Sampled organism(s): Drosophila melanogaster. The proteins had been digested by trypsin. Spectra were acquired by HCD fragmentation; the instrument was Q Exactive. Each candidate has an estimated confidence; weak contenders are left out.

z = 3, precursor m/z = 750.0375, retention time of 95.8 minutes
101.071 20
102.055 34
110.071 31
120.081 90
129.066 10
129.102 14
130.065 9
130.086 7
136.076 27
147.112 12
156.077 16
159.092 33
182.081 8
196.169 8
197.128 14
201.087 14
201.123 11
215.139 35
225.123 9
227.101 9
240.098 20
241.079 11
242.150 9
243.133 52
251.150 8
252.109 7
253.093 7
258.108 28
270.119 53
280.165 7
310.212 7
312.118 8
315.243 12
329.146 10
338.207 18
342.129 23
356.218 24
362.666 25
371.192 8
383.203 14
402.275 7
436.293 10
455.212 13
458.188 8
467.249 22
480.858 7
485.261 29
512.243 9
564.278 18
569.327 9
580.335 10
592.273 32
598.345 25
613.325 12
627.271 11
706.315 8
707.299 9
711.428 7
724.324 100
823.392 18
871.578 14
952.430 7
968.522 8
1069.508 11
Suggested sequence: ELIEILQEAEQEVPDELHN
Assignment confidence: secure
Could also be: none
Molecular formula: C97H154N24O37
Calculated monoisotopic mass: 2247.0907 Da
Explained intensity: 67%
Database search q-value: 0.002
Protein: RNA helicase (Dmel\CG7878, Q7K4L8)
Species: Drosophila melanogaster
Measured neutral mass: 2247.091 Da
Residues the ladder does not order: E1-L2, Q7-E8, A9-Q11, H18-N19
Peak labels:
101.071 20 Q immonium
102.055 34 a(1)
110.071 31 H immonium
120.081 90 ?
129.066 10 ?
129.102 14 ?
130.065 9 ?
130.086 7 ?
136.076 27 ?
147.112 12 ?
156.077 16 ?
159.092 33 ?
182.081 8 ?
196.169 8 ?
197.128 14 internal-VP
201.087 14 internal-EA
201.123 11 ?
215.139 35 a(2)
225.123 9 b(2)-H2O
227.101 9 ?
240.098 20 internal-QE-H2O
241.079 11 ?
242.150 9 internal-LQ
243.133 52 b(2)
251.150 8 internal-LH
252.109 7 y(2)-H2O
253.093 7 y(2)-NH3
258.108 28 internal-QE
270.119 53 y(2)
280.165 7 ?
310.212 7 ?
312.118 8 ?
315.243 12 ?
329.146 10 internal-QEA
338.207 18 b(3)-H2O
342.129 23 internal-PDE
356.218 24 b(3)
362.666 25 y(6)^2
371.192 8 internal-LQE
383.203 14 y(3)
402.275 7 ?
436.293 10 ?
455.212 13 internal-PDEL
458.188 8 internal-QEAE
467.249 22 b(4)-H2O
480.858 7 ?
485.261 29 b(4)
512.243 9 y(4)
564.278 18 ?
569.327 9 ?
580.335 10 b(5)-H2O
592.273 32 internal-PDELH
598.345 25 b(5)
613.325 12 ?
627.271 11 y(5)
706.315 8 y(6)-H2O
707.299 9 y(6)-NH3
711.428 7 b(6)
724.324 100 y(6)
823.392 18 y(7)
871.578 14 ?
952.430 7 y(8)
968.522 8 b(8)
1069.508 11 ?